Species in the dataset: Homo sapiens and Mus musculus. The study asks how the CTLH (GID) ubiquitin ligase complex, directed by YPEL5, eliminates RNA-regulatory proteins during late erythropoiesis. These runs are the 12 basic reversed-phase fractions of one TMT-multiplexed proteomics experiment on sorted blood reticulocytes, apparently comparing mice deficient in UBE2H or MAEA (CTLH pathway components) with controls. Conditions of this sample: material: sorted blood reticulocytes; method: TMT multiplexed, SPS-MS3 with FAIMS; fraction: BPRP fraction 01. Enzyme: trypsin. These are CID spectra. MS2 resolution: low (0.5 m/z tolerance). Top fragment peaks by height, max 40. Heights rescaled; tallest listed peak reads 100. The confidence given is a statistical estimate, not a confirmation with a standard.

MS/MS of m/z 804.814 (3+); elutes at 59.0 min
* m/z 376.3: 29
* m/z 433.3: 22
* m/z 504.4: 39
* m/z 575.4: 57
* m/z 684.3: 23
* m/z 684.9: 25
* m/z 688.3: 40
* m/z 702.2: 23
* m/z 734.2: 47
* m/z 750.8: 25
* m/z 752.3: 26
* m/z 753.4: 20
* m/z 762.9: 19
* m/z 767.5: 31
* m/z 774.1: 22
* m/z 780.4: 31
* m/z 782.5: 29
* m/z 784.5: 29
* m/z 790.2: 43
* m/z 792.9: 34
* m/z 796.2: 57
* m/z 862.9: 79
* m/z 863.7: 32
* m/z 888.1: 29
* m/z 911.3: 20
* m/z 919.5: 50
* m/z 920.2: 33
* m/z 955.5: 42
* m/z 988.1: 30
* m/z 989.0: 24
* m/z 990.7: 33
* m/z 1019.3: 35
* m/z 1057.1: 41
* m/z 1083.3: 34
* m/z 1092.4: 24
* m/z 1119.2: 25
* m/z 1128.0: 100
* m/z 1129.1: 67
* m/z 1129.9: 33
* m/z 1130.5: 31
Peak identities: 376.3 y1; 433.3 y2; 504.4 y3; 575.4 y4; 684.9 b8(2+); 688.3 y5; 702.2 y9(2+); 734.2 b9(2+); 767.5 y10(2+); 862.9 b11(2+); 888.1 y12(2+); 919.5 b12(2+); 955.5 b13(2+); 988.1 y14(2+); 990.7 b14(2+); 1019.3 b15(2+); 1057.1 y15(2+)
Proposed sequence: [TMT6plex]-AHSIQIMK[TMT6plex]VEEIAAGK[TMT6plex]
ID confidence: 99%
Modified residues: a TMT 6/10/11-plex tag on the N-terminus, a TMT 6/10/11-plex tag on K8 and a TMT 6/10/11-plex tag on K16; Theoretical neutral mass: 2411.4179 Da; Explained intensity: 46%; Bond coverage: 12 of 15; Order not fixed by the main ion series: S3-I4, Q5-I6